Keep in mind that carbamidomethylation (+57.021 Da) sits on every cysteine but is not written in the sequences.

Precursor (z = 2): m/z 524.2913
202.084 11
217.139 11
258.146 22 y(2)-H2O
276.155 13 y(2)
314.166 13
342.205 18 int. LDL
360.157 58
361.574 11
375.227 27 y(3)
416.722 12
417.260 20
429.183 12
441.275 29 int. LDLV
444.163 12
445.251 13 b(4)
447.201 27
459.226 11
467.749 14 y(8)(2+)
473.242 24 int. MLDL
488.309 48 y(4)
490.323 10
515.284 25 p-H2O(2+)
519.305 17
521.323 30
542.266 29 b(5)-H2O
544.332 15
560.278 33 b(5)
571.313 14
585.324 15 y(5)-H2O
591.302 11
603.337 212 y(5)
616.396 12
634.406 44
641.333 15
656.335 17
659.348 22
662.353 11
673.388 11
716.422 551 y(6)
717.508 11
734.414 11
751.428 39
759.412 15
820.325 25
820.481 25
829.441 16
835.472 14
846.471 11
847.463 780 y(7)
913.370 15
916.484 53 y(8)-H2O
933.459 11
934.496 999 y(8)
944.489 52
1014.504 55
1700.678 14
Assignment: LSMLDLVEK
How sure: secure, 99%
PTMs: none; Elemental formula: C46H82N10O15S; Theoretical neutral mass: 1046.5682 Da; Mass error: -0.1 ppm; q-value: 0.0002; Precursor neutral mass: 1046.568 Da; Stretches of unproven order: E8-K9

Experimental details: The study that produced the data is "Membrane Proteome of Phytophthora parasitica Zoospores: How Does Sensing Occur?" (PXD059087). The sample derives from Phytophthora nicotianae. Experimental condition: material: zoospore flagella membrane fraction; time: zoospore stage; medium: V8 liquid medium, then 2% water agar for 7 days, zoospores released in water; extract: membrane-enriched (Mem-PER), SDS-PAGE gel band in-gel tryptic digest. The digest was prepared with trypsin. Data acquired on timsTOF Pro.